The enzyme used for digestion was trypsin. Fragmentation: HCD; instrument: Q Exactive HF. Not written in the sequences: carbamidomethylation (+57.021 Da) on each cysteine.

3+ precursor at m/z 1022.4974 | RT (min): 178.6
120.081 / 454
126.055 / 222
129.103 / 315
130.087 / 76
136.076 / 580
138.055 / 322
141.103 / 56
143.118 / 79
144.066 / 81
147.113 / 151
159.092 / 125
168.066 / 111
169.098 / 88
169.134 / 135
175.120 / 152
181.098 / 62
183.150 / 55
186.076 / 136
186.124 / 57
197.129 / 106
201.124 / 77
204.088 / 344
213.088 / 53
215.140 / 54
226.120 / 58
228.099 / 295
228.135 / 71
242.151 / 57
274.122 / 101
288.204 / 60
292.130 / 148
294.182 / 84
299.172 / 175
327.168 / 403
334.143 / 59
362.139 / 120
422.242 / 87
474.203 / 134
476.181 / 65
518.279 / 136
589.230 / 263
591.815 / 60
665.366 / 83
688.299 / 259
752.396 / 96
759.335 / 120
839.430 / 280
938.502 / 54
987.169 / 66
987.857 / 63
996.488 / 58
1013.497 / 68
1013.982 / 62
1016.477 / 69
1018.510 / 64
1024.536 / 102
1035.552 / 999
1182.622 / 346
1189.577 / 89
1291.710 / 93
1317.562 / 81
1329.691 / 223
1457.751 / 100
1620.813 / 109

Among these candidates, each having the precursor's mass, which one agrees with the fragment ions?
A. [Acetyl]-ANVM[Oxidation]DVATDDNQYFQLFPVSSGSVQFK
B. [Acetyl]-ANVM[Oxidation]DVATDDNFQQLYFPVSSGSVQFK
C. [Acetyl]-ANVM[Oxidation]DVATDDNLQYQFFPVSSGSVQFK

The answer is C.

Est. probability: 99%
Assigned peaks:
- 120.081: immonium F
- 129.103: y1-H2O
- 130.087: y1-NH3
- 136.076: immonium Y
- 147.113: y1
- 169.134: internal-PV-CO
- 197.129: internal-PV
- 228.099: b2
- 228.135: internal-NL
- 242.151: internal-LQ
- 292.130: internal-QY
- 294.182: y2
- 299.172: a3
- 327.168: b3
- 362.139: internal-VM[Oxidation]D
- 422.242: y3
- 474.203: b4
- 476.181: internal-NVM[Oxidation]D
- 518.279: y10²⁺
- 589.230: b5
- 591.815: y11²⁺
- 665.366: y6
- 688.299: b6
- 752.396: y7
- 759.335: b7
- 839.430: y8
- 938.502: y9
- 1016.477: p-H2O³⁺
- 1035.552: y10
- 1182.622: y11
- 1189.577: y21²⁺
- 1317.562: b12
- 1329.691: y12
- 1457.751: y13
- 1620.813: y14